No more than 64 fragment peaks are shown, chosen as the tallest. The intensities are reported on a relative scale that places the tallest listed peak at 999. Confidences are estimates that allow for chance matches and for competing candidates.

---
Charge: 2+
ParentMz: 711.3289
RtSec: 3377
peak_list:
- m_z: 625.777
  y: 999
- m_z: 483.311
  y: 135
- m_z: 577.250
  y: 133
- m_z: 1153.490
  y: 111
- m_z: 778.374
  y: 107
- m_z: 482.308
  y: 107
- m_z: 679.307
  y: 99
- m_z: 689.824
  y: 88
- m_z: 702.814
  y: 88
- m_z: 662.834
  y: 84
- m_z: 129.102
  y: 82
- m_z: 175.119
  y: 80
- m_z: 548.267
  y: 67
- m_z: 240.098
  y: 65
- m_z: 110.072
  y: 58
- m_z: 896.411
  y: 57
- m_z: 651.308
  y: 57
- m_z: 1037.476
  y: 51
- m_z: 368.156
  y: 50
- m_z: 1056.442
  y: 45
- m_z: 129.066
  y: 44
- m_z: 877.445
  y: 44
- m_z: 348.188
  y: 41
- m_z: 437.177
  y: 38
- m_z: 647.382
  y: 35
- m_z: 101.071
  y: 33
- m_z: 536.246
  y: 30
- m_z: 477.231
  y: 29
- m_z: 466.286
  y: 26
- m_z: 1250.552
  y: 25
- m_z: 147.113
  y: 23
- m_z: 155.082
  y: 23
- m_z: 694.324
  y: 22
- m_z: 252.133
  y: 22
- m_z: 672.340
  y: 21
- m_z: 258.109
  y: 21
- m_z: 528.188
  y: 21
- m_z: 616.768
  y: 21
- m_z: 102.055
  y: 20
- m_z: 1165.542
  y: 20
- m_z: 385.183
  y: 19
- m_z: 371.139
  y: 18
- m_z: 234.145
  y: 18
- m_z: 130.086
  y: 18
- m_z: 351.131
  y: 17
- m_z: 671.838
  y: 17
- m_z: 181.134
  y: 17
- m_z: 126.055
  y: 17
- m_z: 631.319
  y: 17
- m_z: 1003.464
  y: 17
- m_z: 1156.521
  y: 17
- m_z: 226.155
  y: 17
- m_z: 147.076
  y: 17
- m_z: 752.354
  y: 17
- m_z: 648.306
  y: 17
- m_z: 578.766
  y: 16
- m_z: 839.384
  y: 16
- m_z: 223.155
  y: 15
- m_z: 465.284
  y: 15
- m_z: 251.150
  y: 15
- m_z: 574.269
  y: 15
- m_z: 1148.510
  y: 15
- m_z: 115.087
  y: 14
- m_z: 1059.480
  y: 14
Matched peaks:
625.777,y11^2
577.250,y10^2
1153.490,y10
702.814,prec-NH3^2
175.119,y1
896.411,y8
651.308,y5
1056.442,y9
536.246,y4-H2O
1250.552,y11
252.133,b2-NH3
616.768,y11-H2O^2
102.055,E immonium
752.354,y6
839.384,y7
251.150,b2-H2O
Matches: {"[Carbamyl]-KPPC[Carbamidomethyl]GSTPYSER": "firm, 99%"}
Modifications: carbamylation on the N-terminus and carbamidomethylation on C4
Theoretical neutral mass: 1420.6405 Da
Backbone bonds with an ion: 8 of 11
Precursor neutral mass: 1420.643 Da

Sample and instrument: The sample under study is from Homo sapiens. Sample details: material: cell line; strain: KURAMOCHI. Digestion protease: trypsin. The method of fragmentation was HCD.